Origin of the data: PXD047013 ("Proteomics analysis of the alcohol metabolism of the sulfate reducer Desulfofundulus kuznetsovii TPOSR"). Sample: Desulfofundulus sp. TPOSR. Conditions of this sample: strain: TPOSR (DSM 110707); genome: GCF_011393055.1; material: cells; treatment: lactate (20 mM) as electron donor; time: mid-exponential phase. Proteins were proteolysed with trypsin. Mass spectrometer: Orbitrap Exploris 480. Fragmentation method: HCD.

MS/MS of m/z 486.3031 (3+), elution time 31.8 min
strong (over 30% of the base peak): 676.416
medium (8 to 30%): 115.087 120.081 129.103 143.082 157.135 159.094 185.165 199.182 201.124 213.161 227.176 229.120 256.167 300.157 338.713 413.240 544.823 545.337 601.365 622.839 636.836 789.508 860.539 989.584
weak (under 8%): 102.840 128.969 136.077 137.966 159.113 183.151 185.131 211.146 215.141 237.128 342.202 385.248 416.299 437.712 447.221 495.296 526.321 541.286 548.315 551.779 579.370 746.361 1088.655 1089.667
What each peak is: 115.09 [a2]; 129.10 [y1-18]; 136.08 [Y immonium]; 143.08 [b2]; 157.14 [int(AI-28)]; 183.15 [int(LP-28)]; 185.13 [int(AI)]; 185.17 [int(LV-28)]; 199.18 [int(IL-28)]; 201.12 [int(VE-28)]; 211.15 [int(LP)]; 213.16 [int(LV)]; 227.18 [int(IL)]; 229.12 [int(VE)]; 256.17 [b3]; 300.16 [int(VEA)]; 338.71 [y5^2+]; 342.20 [int(LVE)]; 413.24 [int(LVEA)]; 416.30 [y3]; 495.30 [y8^2+]; 544.82 [y9^2+]; 579.37 [y4]; 601.37 [y10^2+]; 676.42 [y5]; 789.51 [y6]; 860.54 [y7]; 989.58 [y8]; 1088.66 [y9]; 1089.67 [y9 iso1]
Leading candidate: AAILVEALPYIRK
Conf.: near certain, 99%
Modified residues: none
Elemental formula: C69H117N17O17
Precursor error: +4.2 ppm
Bond coverage: 9 of 12
Neutral mass: 1455.887 Da